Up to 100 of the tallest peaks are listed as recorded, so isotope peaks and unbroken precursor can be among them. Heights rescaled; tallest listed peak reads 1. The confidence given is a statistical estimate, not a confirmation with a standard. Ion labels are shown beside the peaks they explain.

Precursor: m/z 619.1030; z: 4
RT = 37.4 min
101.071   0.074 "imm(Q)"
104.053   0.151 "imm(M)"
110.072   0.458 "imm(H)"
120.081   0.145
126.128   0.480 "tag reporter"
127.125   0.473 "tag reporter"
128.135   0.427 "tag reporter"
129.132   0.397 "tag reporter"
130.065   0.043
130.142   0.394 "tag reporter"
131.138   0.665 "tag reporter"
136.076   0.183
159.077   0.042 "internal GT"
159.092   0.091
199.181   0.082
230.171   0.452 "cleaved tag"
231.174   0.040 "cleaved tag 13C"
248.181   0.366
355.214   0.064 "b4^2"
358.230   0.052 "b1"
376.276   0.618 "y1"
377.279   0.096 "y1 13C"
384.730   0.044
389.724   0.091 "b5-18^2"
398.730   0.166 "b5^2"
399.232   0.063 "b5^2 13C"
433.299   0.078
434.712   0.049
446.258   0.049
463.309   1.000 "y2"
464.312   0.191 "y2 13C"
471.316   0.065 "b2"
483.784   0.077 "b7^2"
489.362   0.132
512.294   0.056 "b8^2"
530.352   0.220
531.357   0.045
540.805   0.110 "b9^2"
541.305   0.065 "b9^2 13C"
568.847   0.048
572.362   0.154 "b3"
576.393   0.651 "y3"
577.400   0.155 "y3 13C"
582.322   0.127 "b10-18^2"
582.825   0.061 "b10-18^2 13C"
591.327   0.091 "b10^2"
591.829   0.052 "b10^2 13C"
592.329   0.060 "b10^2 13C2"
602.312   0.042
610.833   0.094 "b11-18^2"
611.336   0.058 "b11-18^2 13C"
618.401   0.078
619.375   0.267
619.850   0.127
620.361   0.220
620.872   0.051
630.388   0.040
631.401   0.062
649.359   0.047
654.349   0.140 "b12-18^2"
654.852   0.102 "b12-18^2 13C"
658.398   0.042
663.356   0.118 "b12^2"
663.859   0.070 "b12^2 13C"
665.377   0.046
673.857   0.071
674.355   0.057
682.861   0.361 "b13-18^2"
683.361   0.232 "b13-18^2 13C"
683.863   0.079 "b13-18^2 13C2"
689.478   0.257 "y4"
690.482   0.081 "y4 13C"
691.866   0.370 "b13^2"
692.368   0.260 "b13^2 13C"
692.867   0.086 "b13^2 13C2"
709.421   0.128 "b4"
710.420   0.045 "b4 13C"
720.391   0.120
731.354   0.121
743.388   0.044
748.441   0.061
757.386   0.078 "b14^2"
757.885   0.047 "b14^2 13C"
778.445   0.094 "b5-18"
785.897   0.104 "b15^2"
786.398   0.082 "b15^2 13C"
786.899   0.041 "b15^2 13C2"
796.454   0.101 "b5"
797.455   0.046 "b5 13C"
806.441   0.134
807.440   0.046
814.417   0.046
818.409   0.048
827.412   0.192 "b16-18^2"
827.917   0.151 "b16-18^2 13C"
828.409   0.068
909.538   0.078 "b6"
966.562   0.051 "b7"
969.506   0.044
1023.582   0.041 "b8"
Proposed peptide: [+229.1629]-QLTHSLGGGTGSGMGTLLISK[+229.1629], 55%; else [+229.1629]-QLTHSLGGGTGSGMGTLLLSK[+229.1629], 40%
I/L variants: identical fragment masses.

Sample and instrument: The sample material stems from Homo sapiens. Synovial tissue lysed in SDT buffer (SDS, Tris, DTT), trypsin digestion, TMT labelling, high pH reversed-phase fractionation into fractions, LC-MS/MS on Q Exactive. Sample details: run type: fraction series; material: synovial tissue; mixed groups: rheumatoid arthritis pools and osteoarthritis pools; extract: high pH reversed-phase peptide fraction. Proteolysis was carried out with trypsin. Setup: Q Exactive, HCD.